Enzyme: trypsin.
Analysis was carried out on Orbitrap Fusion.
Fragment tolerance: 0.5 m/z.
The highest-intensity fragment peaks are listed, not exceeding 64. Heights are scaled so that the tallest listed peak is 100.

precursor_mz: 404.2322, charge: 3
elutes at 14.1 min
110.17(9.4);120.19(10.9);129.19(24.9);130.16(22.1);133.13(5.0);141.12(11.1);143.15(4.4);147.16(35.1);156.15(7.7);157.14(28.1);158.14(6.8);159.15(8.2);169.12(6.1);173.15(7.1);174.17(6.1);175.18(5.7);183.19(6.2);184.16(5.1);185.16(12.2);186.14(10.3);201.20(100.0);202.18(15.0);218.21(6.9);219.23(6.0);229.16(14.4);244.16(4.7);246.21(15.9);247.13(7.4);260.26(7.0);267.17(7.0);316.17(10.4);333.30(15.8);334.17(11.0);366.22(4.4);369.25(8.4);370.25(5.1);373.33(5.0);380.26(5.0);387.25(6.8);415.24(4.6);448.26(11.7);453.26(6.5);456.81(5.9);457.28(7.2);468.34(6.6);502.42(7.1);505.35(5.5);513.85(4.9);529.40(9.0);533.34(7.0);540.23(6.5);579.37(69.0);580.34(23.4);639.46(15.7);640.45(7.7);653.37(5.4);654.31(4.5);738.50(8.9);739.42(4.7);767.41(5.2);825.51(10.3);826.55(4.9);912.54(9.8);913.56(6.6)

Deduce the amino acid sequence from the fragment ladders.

The neutral mass of the precursor (m/z 404.2322, 3+) is 1209.675 Da.

y series, read from the C-terminus, beginning at water plus a proton (19.018):
y1 147.16: +128.14 = K/Q
y2 260.26: +113.10 = L/I
y3 373.33: +113.07 = L/I
y4 502.42: +129.09 = E
y5 639.46: +137.04 = H
y6 738.50: +99.04 = V
y7 825.51: +87.01 = S
y8 912.54: +87.03 = S
From the final y ion to the whole peptide (MH+): 298.14 = a stretch of undetermined residues

Putting the steps together: (298.14 Da)SSVHELL(K/Q). This is not a full sequence. Mass does not tell L from I, so L stands for either.

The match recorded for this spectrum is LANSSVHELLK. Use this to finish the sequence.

298.14 Da is LAN, whose residues add up to 298.164.
Total: 1209.672 Da calculated, 1209.675 Da from the precursor.

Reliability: confident
Interpreted peaks: 110.17 (imm H), 129.19 (y1-H2O), 147.16 (y1), 157.14 (a2), 185.16 (b2), 260.26 (y2), 369.25 (b4-NH3), 373.33 (y3), 456.81 (y8(2+)), 502.42 (y4), 513.85 (y9(2+)), 639.46 (y5), 640.45 (y5 isotope), 738.50 (y6), 739.42 (y6 isotope), 825.51 (y7), 826.55 (y7 isotope), 912.54 (y8), 913.56 (y8 isotope)